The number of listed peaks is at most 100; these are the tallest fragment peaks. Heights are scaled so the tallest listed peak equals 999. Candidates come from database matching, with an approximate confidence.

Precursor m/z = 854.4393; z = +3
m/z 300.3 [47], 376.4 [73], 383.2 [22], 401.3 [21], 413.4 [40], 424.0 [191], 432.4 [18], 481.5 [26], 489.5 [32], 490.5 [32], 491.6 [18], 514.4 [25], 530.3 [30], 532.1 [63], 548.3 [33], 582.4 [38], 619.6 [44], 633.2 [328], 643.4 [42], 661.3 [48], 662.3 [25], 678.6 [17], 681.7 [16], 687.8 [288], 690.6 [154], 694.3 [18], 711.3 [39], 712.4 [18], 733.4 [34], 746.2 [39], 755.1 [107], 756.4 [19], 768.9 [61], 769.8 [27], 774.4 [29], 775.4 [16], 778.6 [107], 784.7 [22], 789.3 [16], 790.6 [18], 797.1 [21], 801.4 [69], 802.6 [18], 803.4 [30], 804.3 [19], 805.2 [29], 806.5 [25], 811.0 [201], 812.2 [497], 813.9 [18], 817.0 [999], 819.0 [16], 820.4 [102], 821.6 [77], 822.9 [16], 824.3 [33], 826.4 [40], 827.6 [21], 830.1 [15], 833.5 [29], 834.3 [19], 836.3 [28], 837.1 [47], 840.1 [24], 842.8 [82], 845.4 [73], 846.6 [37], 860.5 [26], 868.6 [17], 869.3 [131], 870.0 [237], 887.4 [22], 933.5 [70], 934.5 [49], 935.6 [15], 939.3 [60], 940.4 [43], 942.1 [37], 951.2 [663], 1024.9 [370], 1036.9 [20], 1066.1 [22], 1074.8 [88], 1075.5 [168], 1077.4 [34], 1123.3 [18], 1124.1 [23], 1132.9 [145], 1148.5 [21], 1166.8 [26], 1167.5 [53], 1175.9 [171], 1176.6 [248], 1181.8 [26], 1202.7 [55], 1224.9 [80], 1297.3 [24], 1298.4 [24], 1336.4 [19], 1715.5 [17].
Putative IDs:
- IPSDTFYDNEDTTTDK(+229.16)LK(+229.16) | 0.99
Chemical formula: C107[13C]8H179N23[15N]2O40; Calculated monoisotopic mass: 2560.2950 Da; Precursor mass error: +0.4 ppm; Bonds covered: 14 of 17; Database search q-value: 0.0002; Measured neutral mass: 2560.296 Da; Order not shown by the fragments: T12-D15
Marked peaks:
- y1, 376.4
- y3(2+), 424.0
- y2, 489.5
- b5, 514.4
- y7(2+), 633.2
- b6, 661.3
- b6 iso1, 662.3
- y8(2+), 690.6
- y9(2+), 755.1
- y16-H2O(3+), 778.6
- y17-H2O(3+), 811.0
- y10(2+), 812.2
- y17(3+), 817.0
- b7, 824.3
- y11(2+), 869.3
- b8, 939.3
- b8 iso1, 940.4
- y12(2+), 951.2
- y13(2+), 1024.9
- b16(2+), 1036.9
- y14(2+), 1075.5
- y15(2+), 1132.9
- y16(2+), 1175.9
- y17(2+), 1224.9

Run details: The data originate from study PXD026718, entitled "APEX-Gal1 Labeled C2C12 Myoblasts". The sample under study is from Mus musculus. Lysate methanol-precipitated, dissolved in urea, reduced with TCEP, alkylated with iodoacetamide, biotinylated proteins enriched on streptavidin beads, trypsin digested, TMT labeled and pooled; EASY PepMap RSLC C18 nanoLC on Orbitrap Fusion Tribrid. Digestion enzyme: trypsin. Fragmentation by CID; spectra measured on Orbitrap Fusion. Fragment masses are of low resolution, good to about 0.5 m/z.